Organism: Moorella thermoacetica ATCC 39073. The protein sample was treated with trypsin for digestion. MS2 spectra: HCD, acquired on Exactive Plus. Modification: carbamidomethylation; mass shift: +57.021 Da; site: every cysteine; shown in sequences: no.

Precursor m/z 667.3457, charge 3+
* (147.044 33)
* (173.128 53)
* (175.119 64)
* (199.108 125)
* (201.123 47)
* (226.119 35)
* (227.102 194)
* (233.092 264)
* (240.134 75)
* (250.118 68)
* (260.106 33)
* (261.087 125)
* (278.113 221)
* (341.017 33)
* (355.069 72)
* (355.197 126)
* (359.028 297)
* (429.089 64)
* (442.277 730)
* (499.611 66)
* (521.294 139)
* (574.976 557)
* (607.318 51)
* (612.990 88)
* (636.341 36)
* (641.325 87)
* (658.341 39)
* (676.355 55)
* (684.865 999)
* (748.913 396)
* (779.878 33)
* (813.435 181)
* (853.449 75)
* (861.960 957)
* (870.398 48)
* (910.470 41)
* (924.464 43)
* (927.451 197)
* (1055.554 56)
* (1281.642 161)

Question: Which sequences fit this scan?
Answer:
#1 YNPEKPTENRITDIGPR (99%)

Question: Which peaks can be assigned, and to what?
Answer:
y1	175.12
int PT	199.11
int PE	227.10
a2	250.12
b2-18	260.11
b2-17	261.09
b2	278.11
int PEK	355.20
y4	442.28
y9^2+	521.29
y15^3+	574.98
y16^3+	612.99
y11^2+	636.34
y6-17	641.33
y12-17^2+	676.36
y12^2+	684.87
y13^2+	748.91
b13^2+	779.88
y14^2+	813.44
y15-17^2+	853.45
y15^2+	861.96
y16-17^2+	910.47